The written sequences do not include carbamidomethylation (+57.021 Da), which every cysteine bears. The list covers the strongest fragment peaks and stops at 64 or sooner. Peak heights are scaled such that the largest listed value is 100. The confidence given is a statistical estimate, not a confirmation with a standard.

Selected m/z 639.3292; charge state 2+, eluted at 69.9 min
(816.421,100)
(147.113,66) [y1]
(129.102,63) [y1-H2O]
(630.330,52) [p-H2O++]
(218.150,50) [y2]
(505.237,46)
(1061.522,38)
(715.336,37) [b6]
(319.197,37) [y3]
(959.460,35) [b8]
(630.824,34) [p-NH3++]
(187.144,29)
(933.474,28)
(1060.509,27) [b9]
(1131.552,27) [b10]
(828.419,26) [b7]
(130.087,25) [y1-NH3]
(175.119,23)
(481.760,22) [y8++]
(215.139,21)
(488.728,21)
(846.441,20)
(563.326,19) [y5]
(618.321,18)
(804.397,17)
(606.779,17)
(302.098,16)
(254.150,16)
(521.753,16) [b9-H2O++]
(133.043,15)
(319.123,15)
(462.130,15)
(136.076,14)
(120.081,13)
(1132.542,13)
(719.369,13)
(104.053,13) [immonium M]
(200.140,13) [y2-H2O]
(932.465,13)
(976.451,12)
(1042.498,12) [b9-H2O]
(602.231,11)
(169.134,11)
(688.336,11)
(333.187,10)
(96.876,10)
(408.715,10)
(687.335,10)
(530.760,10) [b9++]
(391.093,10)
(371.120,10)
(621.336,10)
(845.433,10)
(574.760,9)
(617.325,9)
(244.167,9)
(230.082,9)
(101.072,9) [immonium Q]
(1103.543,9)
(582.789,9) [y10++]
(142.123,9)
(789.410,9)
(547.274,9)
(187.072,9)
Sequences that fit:
#1 LSDRQDLMTAK: 99%
PTMs: none
Molecular formula: C52H92N16O19S
Calculated monoisotopic mass: 1276.6445 Da
Precursor error: -0.5 ppm
Matched intensity: 45%
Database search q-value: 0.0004
Residues whose order the peaks leave open: S2-D3, R4-D6

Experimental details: Digestion of the proteins employed trypsin. Mass spectrometer Q Exactive, fragmentation HCD.